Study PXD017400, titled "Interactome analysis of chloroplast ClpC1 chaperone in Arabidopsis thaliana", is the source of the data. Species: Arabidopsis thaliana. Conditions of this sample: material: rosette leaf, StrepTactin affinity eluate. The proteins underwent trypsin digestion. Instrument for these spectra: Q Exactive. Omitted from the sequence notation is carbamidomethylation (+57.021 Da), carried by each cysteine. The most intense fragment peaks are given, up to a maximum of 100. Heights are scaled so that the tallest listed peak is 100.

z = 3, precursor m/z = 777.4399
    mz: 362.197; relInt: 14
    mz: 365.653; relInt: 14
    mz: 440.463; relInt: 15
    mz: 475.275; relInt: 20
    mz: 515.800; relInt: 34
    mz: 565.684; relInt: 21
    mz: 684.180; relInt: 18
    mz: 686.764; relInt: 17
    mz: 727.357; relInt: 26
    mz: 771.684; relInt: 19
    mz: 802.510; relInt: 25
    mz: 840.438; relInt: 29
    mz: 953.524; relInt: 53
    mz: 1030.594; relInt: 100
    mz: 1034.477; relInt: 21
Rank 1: SPLSVNEIIYALPMLTILTNK
P(correct): 90%
Mods: none; Formula: C107H180N24O31S; Mass error: +0.5 ppm; Intensity explained: 71%; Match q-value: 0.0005
Assigned peaks: 362.197 [y(3)], 475.275 [y(4)], 515.800 [y(9)++], 727.357 [b(7)], 802.510 [y(7)], 840.438 [b(8)], 953.524 [b(9)], 1030.594 [y(9)]